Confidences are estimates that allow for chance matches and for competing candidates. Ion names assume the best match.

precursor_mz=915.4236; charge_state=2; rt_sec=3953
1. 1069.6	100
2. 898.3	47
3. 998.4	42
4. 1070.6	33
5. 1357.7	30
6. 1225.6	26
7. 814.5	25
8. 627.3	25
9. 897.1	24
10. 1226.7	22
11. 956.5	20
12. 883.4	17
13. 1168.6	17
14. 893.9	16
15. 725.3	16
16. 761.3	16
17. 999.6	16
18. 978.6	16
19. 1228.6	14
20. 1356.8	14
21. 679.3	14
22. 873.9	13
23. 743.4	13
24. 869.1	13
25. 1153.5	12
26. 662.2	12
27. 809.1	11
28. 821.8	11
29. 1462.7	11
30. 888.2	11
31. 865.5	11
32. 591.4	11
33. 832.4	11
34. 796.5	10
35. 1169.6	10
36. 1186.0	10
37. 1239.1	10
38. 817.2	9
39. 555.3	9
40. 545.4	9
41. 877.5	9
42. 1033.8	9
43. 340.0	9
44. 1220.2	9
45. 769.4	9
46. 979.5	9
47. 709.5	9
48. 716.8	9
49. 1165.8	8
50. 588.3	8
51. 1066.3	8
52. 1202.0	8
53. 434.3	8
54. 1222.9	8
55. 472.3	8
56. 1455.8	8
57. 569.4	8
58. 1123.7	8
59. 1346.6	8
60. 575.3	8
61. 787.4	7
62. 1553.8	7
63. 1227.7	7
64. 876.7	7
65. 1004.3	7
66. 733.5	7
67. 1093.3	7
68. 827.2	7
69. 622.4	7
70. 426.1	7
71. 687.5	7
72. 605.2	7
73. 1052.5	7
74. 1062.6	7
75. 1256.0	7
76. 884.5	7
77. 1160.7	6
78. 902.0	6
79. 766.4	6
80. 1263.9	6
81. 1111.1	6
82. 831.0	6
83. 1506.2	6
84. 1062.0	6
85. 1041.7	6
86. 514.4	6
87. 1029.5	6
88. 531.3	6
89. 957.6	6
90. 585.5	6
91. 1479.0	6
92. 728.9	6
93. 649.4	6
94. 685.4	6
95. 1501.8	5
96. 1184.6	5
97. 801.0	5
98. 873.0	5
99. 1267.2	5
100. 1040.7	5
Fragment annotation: b6-NH3 = 588.3, y6 = 622.4, b7 = 662.2, b8-H2O = 743.4, b8 = 761.3, y7 = 769.4, b9 = 832.4, y8-H2O = 865.5, y8 = 883.4, y8 iso1 = 884.5, y9 = 998.4, y9 iso1 = 999.6, y10-NH3 = 1052.5, y10 = 1069.6, y10 iso1 = 1070.6, y11 = 1168.6, y11 iso1 = 1169.6, y12 = 1225.6, y12 iso1 = 1226.7, y14 = 1455.8
Proposed peptides:
#1 STGEVMGVADNFGEAFAK - almost certain
Calculated monoisotopic mass: 1828.8302 Da
Matched intensity: 33%
Backbone bonds with an ion: 8 of 17
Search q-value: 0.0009
Protein match: Carbamoyl phosphate synthase large chain (carB, A0A4Q0T181)
Location: 925-942
Measured neutral mass: 1828.833 Da
Order taken from the database: S1-E4, V5-M6, G13-K18

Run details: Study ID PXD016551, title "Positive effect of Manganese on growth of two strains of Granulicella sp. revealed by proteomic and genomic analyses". The sample was sourced from Granulicella sp. Experimental condition: strain: WH15; genome: CP042596; material: cells (cytosolic protein extract); time: day 4 of growth; medium: PSYL5 medium. Protein digestion was performed with trypsin. For these measurements the instrument was LTQ Orbitrap Velos and fragmentation was done by CID. Fragment masses are of low resolution, good to about 0.5 m/z.